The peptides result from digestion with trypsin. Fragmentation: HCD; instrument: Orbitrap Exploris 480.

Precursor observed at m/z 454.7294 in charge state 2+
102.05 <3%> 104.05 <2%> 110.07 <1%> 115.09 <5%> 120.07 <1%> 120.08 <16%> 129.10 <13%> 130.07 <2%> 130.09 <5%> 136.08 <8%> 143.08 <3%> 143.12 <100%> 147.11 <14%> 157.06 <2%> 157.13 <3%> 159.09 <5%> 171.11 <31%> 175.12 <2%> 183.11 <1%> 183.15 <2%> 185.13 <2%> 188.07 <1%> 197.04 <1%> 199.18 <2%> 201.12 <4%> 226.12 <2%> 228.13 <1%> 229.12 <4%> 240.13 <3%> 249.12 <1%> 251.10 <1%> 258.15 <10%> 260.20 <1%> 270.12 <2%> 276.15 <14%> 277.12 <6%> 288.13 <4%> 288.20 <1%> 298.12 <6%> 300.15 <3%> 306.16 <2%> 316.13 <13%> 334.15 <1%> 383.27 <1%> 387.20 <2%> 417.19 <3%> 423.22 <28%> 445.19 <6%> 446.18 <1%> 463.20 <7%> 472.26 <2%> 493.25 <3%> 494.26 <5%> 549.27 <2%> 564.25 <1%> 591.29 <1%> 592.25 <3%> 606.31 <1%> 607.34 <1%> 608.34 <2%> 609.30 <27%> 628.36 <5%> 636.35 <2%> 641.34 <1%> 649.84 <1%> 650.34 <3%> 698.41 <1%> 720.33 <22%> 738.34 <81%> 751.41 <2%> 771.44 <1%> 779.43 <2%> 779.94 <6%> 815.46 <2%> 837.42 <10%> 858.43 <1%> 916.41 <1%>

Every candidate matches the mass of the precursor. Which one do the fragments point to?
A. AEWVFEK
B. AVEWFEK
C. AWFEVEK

B fits best.

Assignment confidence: firm
Explained peaks: 147.11 y1; 276.15 y2; 423.22 y3; 609.30 y4; 738.34 y5; 837.42 y6; 171.11 b2; 300.15 b3; 129.10 y1-18; 130.09 y1-17; 258.15 y2-18; 591.29 y4-18; 720.33 y5-18; 143.12 a2; 201.12 internal-VE-28; 229.12 internal-VE; 249.12 internal-FE-28; 277.12 internal-FE; 288.13 internal-EW-28; 298.12 internal-EW-18; 306.16 internal-WF-28; 316.13 internal-EW; 334.15 internal-WF; 445.19 internal-EWF-18; 463.20 internal-EWF; 102.05 immonium E; 120.08 immonium F; 159.09 immonium W